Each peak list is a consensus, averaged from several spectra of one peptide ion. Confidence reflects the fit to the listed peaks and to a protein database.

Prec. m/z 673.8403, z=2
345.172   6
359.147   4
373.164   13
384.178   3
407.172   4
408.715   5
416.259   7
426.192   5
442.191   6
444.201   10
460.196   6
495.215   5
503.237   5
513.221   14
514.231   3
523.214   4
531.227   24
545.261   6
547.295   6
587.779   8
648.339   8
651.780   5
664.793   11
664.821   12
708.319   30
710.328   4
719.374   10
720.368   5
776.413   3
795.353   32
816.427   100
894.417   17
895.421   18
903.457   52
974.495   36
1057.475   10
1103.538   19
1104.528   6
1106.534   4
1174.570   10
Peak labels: 416.259 [y4]; 547.295 [y5 +M]; 648.339 [y6 +T]; 719.374 [y7 +A]; 816.427 [y8 +P]; 408.715 [y8++]; 903.457 [y9 +S]; 974.495 [y10 +A]; 1103.538 [y11 +E]; 1174.570 [y12 +A]; 587.779 [y12++]; 373.164 [b4]; 444.201 [b5 +A]; 531.227 [b6 +S]; 426.192 [b5-H2O]; 513.221 [b6-H2O]; 345.172 [a4]; 503.237 [a6]; 664.821 [p-H2O++]; 359.147 [internal AEAS]; 514.231 [b6-H2O M+1]; 720.368 [y7 M+1]; 1104.528 [y11 M+1]
Shortlist:
1. TAAEASPATMAAVR: 0.99
Elemental formula: C55H95N17O20S | Bond coverage: 9 of 13

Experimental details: The sample was taken from Zea mays. Fragmented by CID.